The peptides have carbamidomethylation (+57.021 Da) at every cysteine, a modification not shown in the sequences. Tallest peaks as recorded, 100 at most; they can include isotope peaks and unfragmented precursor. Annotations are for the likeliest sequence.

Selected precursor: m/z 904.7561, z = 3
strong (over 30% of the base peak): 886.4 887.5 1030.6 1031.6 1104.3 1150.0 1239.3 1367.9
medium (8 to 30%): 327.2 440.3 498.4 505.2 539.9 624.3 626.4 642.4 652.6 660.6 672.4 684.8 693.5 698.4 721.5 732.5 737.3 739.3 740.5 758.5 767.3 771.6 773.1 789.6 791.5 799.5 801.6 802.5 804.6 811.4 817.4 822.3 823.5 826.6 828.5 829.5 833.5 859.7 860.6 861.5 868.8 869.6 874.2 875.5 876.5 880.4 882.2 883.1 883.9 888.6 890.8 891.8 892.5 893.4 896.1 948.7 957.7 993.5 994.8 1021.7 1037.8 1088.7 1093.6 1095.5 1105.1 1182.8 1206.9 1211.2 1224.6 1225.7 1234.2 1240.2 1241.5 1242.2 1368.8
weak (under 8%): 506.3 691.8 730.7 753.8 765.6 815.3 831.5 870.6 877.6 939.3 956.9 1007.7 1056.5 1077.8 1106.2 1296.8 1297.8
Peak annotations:
y4: 498.4
y7 +PAV: 765.6
y8 +G: 822.3
y10 +GQ: 1007.7
y17²⁺: 828.5
y19²⁺ +QE: 956.9
y20²⁺ +F: 1030.6
y21²⁺ +F: 1104.3
y25²⁺: 1239.3
b6: 505.2
b8 +FF: 799.5
b10 +QE: 1056.5
b14²⁺: 739.3
b16²⁺ +GV: 817.4
ID: AYGGGVFFQEGSNYGVAGQGPAVHDAR via the M+1 peak (85%); else anything else (15%)
Share of listed intensity explained: 19%
Backbone bonds with an ion: 11 of 26
Protein match: TonB-dependent transporter Oar (oar, P38370)
Taxon: Myxococcus xanthus
Order not fixed by the main ion series: A1-Y2, G3-V6, Q9-E10, G11-Y14, G15-V16, G18-Q19, P21-V23, H24-R27

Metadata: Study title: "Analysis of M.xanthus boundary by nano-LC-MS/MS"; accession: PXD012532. This sample is of Myxococcus xanthus DK 1622 origin. Recorded for this sample: strain: DK1622; material: colony cells from interaction zone; medium: CTT agar (1.5%); pairing: wild type with wild type (non-boundary); genotype: wild type. Peptides were produced with trypsin as the protease. Fragment spectra were generated by CID and measured on LTQ Orbitrap Velos. The fragment scans are low resolution (about ±0.5 m/z).